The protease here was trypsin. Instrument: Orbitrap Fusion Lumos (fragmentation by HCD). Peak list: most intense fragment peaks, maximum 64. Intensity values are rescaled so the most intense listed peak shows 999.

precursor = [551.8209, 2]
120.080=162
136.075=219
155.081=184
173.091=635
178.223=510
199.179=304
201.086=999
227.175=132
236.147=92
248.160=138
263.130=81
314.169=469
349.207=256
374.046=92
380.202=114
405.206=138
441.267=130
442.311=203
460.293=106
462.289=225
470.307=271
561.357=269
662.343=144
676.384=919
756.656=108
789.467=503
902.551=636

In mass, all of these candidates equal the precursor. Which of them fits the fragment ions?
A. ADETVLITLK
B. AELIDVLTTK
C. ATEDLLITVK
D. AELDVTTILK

Pick B, AELIDVLTTK. Ion types: b and y; matched: 0 for A, 9 for B, 1 for C and 4 for D.

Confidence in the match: 0.99
Fragment matches: 248.160 y(2) +TK; 349.207 y(3) +T; 462.289 y(4) +L; 561.357 y(5) +V; 676.384 y(6) +D; 789.467 y(7) +I; 902.551 y(8) +L; 201.086 b(2) +AE; 314.169 b(3) +L; 173.091 a(2); 199.179 LI-CO internal; 227.175 LI internal; 441.267 LIDV internal